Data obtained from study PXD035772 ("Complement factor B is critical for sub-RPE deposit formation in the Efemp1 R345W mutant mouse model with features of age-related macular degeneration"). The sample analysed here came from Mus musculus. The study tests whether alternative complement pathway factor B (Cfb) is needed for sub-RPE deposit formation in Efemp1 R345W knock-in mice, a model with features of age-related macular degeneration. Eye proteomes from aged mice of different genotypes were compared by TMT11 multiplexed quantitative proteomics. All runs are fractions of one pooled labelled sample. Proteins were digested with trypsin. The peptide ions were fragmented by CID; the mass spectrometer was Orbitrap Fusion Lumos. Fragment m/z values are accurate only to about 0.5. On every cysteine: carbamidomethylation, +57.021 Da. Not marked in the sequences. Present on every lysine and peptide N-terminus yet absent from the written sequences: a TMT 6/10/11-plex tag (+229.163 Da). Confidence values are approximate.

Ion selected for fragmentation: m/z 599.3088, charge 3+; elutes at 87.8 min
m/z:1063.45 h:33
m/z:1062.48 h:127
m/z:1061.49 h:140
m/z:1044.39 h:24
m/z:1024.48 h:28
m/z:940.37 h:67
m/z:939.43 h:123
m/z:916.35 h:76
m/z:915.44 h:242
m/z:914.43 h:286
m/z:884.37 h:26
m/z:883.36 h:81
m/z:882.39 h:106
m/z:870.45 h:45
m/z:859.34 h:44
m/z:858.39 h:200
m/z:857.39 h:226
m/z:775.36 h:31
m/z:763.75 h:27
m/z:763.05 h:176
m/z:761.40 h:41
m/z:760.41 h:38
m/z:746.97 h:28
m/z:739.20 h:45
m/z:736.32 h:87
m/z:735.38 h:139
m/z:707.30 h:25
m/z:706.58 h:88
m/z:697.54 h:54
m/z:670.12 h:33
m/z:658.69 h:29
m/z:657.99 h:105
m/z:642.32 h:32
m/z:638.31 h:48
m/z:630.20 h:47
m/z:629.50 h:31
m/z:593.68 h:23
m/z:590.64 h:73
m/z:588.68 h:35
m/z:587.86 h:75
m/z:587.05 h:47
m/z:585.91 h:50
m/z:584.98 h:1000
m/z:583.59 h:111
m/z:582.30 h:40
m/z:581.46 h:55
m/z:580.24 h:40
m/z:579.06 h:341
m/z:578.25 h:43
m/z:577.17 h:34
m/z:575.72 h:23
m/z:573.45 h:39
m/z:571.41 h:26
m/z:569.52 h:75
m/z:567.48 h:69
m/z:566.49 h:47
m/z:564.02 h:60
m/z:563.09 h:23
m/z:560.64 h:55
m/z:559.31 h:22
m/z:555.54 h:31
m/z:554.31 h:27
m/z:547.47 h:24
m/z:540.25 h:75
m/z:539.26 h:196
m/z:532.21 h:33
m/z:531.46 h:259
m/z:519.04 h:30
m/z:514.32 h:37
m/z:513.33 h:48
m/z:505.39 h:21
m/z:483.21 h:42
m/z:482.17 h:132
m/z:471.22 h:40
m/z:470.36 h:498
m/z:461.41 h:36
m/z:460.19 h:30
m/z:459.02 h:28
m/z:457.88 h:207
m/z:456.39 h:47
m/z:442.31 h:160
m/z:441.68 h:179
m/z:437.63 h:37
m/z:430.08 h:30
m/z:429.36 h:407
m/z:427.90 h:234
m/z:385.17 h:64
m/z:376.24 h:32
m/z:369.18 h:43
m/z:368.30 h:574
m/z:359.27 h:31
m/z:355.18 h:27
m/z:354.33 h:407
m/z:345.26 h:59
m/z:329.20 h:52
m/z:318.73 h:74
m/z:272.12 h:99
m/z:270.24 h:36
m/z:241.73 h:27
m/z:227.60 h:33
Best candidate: DHGPVFGPCSQLPR
How sure: firm, 99%
Molecular formula: C76[13C]4H123N22[15N]O22S | Calculated monoisotopic mass: 1794.9038 Da | Precursor mass error: +0.4 ppm | Cleavages seen: 10 of 13 | Taxon: Mus musculus | Measured neutral mass: 1794.905 Da | Stretches of unproven order: P4-V5, C9-S10, P13-R14
Annotated peaks: 272.12 -> y(2), 385.17 -> y(3), 513.33 -> y(4), 760.41 -> y(6), 857.39 -> y(7), 429.36 -> y(7)²⁺, 914.43 -> y(8), 457.88 -> y(8)²⁺, 1061.49 -> y(9), 531.46 -> y(9)²⁺, 657.99 -> y(12)²⁺, 345.26 -> b(1), 482.17 -> b(2), 539.26 -> b(3), 735.38 -> b(5), 368.30 -> b(5)²⁺, 882.39 -> b(6), 441.68 -> b(6)²⁺, 939.43 -> b(7), 470.36 -> b(7)²⁺, 642.32 -> b(10)²⁺, 706.58 -> b(11)²⁺, 763.05 -> b(12)²⁺, 483.21 -> b(2) isotope, 540.25 -> b(3) isotope, 736.32 -> b(5) isotope, 940.37 -> b(7) isotope